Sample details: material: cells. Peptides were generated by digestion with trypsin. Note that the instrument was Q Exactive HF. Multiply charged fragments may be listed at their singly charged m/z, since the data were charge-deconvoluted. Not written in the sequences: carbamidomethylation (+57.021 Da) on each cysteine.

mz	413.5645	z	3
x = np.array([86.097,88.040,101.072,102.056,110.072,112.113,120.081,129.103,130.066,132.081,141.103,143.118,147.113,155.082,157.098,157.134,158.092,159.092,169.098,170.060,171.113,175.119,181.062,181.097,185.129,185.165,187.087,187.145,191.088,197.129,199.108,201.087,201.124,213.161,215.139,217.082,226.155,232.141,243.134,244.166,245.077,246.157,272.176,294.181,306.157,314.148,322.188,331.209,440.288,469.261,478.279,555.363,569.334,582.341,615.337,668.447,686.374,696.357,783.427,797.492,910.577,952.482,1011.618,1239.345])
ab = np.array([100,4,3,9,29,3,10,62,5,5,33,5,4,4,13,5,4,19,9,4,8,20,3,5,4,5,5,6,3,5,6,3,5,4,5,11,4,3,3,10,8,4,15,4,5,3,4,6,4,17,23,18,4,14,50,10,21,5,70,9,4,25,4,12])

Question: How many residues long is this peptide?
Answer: The peptide is 11 residues long.

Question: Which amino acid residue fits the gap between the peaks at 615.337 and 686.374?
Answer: Delta = 71.037; match: alanine (A) (residue mass 71.037).

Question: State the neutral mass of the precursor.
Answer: Neutral mass: 1237.672 Da; formula: (m/z − 1.00728) × 3.

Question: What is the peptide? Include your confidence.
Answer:
1. GVLWPAHFVGR (secure)

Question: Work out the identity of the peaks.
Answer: imm L/I 86.10, imm H 110.07, imm F 120.08, a2 129.10, int(PA-CO) 141.10, b2 157.10, y1-NH3 158.09, imm W 159.09, int(PA) 169.10, y1 175.12, int(VL-CO) 185.17, int(VL) 213.16, y2 232.14, int(PAH) 306.16, y3 331.21, y4 478.28, y5 615.34, y6 686.37, y7 783.43, y8-NH3 952.48